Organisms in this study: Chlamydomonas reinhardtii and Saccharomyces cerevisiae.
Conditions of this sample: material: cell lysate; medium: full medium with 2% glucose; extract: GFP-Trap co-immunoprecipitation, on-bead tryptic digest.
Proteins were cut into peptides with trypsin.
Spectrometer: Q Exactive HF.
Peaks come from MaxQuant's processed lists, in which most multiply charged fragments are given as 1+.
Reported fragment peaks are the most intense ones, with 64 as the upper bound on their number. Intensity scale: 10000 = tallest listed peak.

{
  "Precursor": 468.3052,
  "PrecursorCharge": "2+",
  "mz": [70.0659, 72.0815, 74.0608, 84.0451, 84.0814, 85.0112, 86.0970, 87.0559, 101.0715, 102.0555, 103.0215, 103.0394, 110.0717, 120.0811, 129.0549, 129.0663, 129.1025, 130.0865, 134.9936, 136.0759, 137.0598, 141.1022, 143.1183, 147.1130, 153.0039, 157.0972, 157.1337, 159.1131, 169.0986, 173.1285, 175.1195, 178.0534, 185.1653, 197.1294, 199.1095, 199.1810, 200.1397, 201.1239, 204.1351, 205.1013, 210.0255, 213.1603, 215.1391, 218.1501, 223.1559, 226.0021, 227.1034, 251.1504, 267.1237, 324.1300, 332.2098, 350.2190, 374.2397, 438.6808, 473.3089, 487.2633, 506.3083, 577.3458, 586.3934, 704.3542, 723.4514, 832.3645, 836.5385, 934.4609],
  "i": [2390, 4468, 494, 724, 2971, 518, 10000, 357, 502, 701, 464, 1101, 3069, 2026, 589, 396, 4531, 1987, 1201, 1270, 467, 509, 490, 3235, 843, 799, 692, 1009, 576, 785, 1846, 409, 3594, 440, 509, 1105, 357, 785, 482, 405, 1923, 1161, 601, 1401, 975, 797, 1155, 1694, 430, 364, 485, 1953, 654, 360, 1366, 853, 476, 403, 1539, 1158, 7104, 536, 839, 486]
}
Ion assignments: 147.1130 (y1 +K) | 218.1501 (y2 +A) | 374.2397 (y4 +GV) | 473.3089 (y5 +V) | 586.3934 (y6 +I) | 723.4514 (y7 +H) | 836.5385 (y8 +L) | 213.1603 (b2 +VL) | 350.2190 (b3 +H) | 129.1025 (y1-H2O) | 130.0865 (y1-NH3) | 200.1397 (y2-H2O) | 201.1239 (y2-NH3) | 332.2098 (b3-H2O) | 185.1653 (a2) | 157.0972 (internal-VG) | 223.1559 (internal-LH-CO) | 251.1504 (internal-LH) | 72.0815 (imm V) | 84.0814 (imm K-NH3) | 86.0970 (imm L/I) | 110.0717 (imm H)
Plausible peptides:
1. VLHIVGVAK | 0.99
Mods: none
Molecular formula: C44H78N12O10
Theoretical neutral mass: 934.5964 Da
Share of listed intensity explained: 63%
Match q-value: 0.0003
Protein match: Transaminated amino acid decarboxylase (ARO10, Q06408)
Position in protein: 121-129
Organism: Saccharomyces cerevisiae